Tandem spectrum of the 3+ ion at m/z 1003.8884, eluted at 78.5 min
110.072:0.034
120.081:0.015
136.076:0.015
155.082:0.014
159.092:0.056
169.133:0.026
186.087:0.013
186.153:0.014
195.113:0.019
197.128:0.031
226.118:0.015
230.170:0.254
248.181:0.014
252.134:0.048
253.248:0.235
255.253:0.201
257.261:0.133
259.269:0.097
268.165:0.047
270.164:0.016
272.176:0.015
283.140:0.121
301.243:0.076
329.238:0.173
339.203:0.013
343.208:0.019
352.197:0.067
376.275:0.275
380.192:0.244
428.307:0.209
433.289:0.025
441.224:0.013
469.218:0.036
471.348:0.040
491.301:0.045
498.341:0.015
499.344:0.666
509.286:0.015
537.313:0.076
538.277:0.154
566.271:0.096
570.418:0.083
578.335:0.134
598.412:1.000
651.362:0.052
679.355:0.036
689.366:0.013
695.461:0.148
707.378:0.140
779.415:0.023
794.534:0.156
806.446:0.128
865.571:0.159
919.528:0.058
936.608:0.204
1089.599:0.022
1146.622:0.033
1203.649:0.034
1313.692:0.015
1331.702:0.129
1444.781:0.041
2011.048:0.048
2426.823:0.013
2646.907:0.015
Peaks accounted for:
y1 +K[TMT6plex]: 376.275
y2 +D: 491.301
y3 +S: 578.335
y4 +E: 707.378
y5 +V: 806.446
y6 +I: 919.528
b1 +[TMT6plex]-V: 329.238
b2 +V: 428.307
b3 +A: 499.344
b4 +V: 598.412
b5 +P: 695.461
b6 +V: 794.534
b7 +A: 865.571
b8 +A: 936.608
y4-H2O: 689.366
y8-CH4SO: 1089.599
y9-CH4SO: 1146.622
y10-CH4SO: 1203.649
y12-CH4SO: 1331.702
y13-CH4SO: 1444.781
a1: 301.243
a3: 471.348
a4: 570.418
internal-PG: 155.082
internal-VP-CO: 169.133
internal-GQ: 186.087
internal-PP: 195.113
internal-VP: 197.128
internal-PPG: 252.134
internal-AVP: 268.165
internal-PGQ: 283.140
internal-PVAA: 339.203
internal-PPGQ: 380.192
internal-PGQW: 469.218
internal-PPGQW: 566.271
internal-PPGQWI: 679.355
Imm-W: 159.092
whole tag: 230.170
Sequence: [TMT6plex]-VVAVPVAAPPGQWIGAGGSM[Oxidation]IVESDK[TMT6plex]
Conf.: 98%
Runners-up: none
PTMs: a TMT 6/10/11-plex tag on the N-terminus, oxidation on M20 and a TMT 6/10/11-plex tag on K26; Chemical formula: C130[13C]8H223N31[15N]2O39S; Error: +0.8 ppm; Bond coverage: 14 of 25; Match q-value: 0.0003; Taxon: Pisum sativum; Precursor neutral mass: 3008.643 Da

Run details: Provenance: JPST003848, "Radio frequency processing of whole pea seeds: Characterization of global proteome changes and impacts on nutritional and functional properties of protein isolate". The sample comes from Lathyrus oleraceus subsp. oleraceus. Sample details: material: seed protein isolate. Digestion: trypsin. The mass spectrometer used for acquisition was Q Exactive.